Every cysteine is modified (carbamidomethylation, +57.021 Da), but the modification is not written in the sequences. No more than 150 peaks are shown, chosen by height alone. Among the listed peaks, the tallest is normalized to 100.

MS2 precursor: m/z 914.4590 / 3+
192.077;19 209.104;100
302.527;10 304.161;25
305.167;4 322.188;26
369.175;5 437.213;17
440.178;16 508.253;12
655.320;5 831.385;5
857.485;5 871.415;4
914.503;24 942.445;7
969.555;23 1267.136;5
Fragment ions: 209.104: b2; 322.188: b3; 369.175: internal PGVD; 437.213: b4; 508.253: b5; 655.320: b6; 942.445: b9; 969.555: y9; 1267.136: y24++
Interpretation: AHLDAFSEAPGVDAYLDGNSLGRPLR, 90%
Molecular formula: C120H185N35O39 | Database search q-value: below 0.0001 | Measured neutral mass: 2740.355 Da | Residues the ladder does not order: A1-H2, S7-A9, P10-D17, G18-R26

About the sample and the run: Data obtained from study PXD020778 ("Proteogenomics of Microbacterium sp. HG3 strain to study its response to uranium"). Material from Microbacterium sp. was analysed. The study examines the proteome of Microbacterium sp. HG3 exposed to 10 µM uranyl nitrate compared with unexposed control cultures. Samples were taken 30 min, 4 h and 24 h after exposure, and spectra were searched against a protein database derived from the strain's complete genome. Recorded for this sample: strain: HG3. Digest: trypsin. Source instrument: Q Exactive HF.